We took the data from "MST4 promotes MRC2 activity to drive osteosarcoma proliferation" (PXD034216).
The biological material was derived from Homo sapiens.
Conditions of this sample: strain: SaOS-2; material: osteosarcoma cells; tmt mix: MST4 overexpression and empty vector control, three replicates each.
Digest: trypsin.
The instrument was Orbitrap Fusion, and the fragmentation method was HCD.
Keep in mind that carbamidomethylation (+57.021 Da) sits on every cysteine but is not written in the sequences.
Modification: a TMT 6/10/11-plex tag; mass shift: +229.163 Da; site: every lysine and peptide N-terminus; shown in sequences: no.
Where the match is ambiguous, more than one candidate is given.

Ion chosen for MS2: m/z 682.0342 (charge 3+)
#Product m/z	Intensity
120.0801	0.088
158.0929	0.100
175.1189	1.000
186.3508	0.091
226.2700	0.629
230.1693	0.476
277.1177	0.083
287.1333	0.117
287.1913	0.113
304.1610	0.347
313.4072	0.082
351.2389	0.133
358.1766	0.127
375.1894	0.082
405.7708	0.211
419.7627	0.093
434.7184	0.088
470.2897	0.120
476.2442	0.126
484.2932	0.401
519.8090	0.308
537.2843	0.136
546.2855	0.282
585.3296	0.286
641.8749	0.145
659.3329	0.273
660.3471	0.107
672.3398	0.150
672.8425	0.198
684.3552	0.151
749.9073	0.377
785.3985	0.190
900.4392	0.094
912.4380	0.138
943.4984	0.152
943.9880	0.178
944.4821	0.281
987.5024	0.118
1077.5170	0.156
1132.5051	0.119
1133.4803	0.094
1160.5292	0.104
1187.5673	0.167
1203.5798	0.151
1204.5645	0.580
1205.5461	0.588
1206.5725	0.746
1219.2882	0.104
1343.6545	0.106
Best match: NKHEAMITDLEER (very high)
Elemental formula: C81[13C]8H148N22[15N]2O28S
Monoisotopic mass: 2043.0825 Da
Mass error: -0.8 ppm
Explained intensity: 45%
Bonds covered: 9 of 12
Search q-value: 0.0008
Protein match: Myosin-9 (MYH9, P35579)
Protein positions: 1023-1035
Interpreted peaks: y1-NH3 (158.0929), y1 (175.1189), whole tag (230.1693), y2-NH3 (287.1333), y2 (304.1610), b2++ (351.2389), b3++ (419.7627), b4++ (484.2932), b5++ (519.8090), y4 (546.2855), b6++ (585.3296), b7++ (641.8749), b9++ (749.9073), y9 (1077.5170), y10 (1206.5725)